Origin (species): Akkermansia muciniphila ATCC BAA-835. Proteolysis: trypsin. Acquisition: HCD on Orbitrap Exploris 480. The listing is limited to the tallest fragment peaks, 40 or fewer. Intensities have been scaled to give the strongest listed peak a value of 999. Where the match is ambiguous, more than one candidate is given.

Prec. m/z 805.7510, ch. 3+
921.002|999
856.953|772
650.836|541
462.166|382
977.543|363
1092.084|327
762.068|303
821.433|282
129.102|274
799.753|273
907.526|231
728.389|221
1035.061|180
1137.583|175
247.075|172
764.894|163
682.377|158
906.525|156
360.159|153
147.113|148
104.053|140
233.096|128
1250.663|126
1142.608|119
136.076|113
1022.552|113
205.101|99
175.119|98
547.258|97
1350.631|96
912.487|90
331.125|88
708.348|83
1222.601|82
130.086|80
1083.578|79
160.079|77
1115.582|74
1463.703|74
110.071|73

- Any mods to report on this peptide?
  No, nothing to report.

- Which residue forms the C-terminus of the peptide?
  The residue is arginine (R).

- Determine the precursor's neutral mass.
  Result 2414.231 Da; calc: (m/z − 1.00728) × 3.

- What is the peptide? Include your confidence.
  MTNDIKALIDYYEREKGLSR (99%)

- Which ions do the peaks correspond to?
  175.12 is y1+ | 650.84 is y10++ | 708.35 is y11++ | 764.89 is y12++ | 821.43 is y13++ | 856.95 is y14++ | 921.00 is y15++ | 977.54 is y16++ | 1035.06 is y17++ | 1092.08 is y18++ | 728.39 is y18+++ | 1142.61 is y19++ | 762.07 is y19+++ | 233.10 is b2+ | 462.17 is b4+ | 1115.58 is b10+ | 912.49 is y15-NH3++ | 205.10 is a2+ | 799.75 is parent-H2O+++ | 331.13 is int TND | 104.05 is M immonium | 136.08 is Y immonium